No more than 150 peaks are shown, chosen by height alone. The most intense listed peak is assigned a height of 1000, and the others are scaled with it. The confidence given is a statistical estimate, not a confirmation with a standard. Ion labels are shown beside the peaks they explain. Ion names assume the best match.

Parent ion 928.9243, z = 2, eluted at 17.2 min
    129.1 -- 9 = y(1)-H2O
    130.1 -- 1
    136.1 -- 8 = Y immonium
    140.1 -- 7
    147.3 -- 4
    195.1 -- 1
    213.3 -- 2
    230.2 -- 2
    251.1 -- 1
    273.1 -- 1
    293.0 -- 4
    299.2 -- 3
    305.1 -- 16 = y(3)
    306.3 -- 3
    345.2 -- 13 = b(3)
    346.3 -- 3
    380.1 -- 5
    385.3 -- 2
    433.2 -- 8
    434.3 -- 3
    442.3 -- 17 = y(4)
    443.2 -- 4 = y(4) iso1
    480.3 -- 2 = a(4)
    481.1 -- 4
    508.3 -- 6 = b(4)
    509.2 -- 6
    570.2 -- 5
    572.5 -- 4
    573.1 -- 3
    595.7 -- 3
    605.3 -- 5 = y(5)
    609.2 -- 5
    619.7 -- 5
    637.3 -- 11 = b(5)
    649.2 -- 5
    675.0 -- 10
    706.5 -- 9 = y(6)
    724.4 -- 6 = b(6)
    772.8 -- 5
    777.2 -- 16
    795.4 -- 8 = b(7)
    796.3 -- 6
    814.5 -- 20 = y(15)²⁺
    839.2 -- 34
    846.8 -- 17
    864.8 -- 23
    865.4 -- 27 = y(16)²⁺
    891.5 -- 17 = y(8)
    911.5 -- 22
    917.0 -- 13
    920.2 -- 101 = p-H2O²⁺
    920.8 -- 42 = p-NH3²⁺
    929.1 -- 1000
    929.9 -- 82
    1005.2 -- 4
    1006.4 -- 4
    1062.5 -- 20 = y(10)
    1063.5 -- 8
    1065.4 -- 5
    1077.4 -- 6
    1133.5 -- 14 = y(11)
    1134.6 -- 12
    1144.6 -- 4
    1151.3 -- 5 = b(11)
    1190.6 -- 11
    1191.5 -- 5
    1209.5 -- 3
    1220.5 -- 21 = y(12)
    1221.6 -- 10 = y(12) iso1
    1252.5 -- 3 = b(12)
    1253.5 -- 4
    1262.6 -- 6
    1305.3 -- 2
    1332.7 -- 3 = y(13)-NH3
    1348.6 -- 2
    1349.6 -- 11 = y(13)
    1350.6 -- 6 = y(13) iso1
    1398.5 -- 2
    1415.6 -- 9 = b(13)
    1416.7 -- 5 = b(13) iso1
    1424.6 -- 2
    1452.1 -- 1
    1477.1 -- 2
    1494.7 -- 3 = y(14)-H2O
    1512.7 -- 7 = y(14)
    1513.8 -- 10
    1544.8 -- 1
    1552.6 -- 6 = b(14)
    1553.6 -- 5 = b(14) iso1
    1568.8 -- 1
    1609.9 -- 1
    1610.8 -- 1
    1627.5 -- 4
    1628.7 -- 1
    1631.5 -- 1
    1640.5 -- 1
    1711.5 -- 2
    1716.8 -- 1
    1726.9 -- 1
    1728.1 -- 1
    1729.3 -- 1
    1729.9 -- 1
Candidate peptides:
#1 KTDYESAGNNATYHGTK	99%
Monoisotopic mass: 1855.8337 Da
Intensity explained: 24%
Protein match: Catenin delta-2 (Ctnnd2, O35927)
Residues: 1109-1125
Protein's organism: Mus musculus

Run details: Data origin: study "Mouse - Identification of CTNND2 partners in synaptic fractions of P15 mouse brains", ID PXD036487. Species of origin: Mus musculus. Sample details: strain: Swiss; material: brain synaptic membrane fraction; time: postnatal day 15. Cleavage enzyme: trypsin. Fragmentation by HCD; spectra measured on Orbitrap Fusion. The fragment scans are low resolution (about ±0.5 m/z).